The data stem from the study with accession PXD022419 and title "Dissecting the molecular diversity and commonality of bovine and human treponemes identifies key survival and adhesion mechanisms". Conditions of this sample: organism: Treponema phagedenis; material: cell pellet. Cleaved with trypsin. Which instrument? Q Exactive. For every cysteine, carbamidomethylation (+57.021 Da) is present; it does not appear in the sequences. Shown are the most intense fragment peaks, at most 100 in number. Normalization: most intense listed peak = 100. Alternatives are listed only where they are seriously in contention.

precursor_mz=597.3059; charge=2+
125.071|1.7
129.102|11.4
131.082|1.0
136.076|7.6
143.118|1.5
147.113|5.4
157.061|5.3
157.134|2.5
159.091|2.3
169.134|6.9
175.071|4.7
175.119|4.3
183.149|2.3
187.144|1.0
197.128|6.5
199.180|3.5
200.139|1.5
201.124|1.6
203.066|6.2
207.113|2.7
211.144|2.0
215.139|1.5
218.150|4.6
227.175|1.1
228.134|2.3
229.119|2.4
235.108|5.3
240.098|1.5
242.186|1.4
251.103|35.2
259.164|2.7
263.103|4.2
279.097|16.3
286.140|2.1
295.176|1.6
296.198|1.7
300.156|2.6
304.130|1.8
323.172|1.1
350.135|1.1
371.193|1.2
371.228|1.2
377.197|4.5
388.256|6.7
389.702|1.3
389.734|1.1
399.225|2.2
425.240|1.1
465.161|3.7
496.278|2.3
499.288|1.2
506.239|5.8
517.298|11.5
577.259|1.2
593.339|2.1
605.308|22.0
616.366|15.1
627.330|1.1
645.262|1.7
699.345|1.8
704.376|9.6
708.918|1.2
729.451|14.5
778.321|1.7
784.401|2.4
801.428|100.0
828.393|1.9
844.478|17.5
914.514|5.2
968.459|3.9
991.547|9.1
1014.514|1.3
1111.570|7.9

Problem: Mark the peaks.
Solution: 129.102 y1-H2O, 147.113 y1, 175.071 a2, 200.139 y2-H2O, 201.124 y2-NH3, 203.066 b2, 218.150 y2, 286.140 VEG internal, 300.156 EGL internal, 350.135 b3, 371.193 EGLA internal, 371.228 y4-NH3, 388.256 y4, 399.225 LVEG internal, 465.161 b4, 496.278 y9++, 499.288 y5-H2O, 517.298 y5, 616.366 y6, 729.451 y7, 844.478 y8, 991.547 y9

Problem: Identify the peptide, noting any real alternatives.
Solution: SDFDLVEGLAK
Confidence in the match: high